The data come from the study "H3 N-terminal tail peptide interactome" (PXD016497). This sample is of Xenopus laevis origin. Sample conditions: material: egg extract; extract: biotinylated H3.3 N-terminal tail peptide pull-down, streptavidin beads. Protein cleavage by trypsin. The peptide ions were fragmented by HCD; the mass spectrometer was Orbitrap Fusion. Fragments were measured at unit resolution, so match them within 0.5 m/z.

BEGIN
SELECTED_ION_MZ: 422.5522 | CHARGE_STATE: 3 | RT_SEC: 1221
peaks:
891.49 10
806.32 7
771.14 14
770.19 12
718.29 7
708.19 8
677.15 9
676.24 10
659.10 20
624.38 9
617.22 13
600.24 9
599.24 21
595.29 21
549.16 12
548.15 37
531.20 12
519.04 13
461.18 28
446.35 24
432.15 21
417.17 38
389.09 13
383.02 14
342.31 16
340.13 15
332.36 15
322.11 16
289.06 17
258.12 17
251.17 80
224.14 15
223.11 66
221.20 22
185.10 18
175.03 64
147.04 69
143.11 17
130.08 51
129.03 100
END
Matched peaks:
- 175.03: y1
- 289.06: y2
- 417.17: y3
- 548.15: y4
- 676.24: y5
- 251.17: b2
- 461.18: b4
- 718.29: b6
- 531.20: y4-17
- 223.11: a2
- 549.16: y4 M+1
Peptide call: HIPLEQMQNR - 99%
Error: +0.1 ppm
Matched intensity: 38%
Bonds covered: 7 of 9
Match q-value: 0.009
Precursor neutral mass: 1264.635 Da
Residues whose order the peaks leave open: H1-I2, P3-L4